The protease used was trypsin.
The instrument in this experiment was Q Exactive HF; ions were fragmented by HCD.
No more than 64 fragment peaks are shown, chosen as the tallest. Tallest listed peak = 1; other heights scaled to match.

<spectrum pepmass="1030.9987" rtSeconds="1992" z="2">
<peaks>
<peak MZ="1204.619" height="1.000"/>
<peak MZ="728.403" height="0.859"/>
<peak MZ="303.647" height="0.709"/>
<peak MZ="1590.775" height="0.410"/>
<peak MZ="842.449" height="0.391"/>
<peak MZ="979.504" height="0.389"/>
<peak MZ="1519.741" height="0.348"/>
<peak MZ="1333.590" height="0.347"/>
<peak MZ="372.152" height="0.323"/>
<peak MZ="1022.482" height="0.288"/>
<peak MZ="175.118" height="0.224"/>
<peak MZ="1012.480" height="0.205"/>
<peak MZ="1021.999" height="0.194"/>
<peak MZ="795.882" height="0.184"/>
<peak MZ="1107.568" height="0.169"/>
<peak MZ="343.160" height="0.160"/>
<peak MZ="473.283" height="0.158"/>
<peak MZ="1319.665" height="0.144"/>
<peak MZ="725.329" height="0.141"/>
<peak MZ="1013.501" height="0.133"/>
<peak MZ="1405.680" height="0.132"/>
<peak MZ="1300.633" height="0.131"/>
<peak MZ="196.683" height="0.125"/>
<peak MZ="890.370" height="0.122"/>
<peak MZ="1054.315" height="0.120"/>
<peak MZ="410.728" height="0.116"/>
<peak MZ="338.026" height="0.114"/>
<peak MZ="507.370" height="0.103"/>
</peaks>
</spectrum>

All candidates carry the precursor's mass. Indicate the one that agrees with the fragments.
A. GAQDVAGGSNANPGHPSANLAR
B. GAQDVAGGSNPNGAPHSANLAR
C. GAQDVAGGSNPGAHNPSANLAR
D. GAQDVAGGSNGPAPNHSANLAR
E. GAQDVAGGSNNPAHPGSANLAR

GAQDVAGGSNPGAHNPSANLAR, listed as C.

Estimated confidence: 99%
Peaks accounted for: 175.12 is y1, 473.28 is y4, 728.40 is y7, 842.45 is y8, 979.50 is y9, 1107.57 is y11, 1204.62 is y12, 1405.68 is y14, 1519.74 is y16, 1590.78 is y17, 795.88 is y17^2+, 372.15 is b4, 1333.59 is b15, 1300.63 is y13-H2O, 725.33 is b9-H2O, 1022.00 is precursor-H2O^2+, 1022.48 is precursor-NH3^2+, 343.16 is int. QDV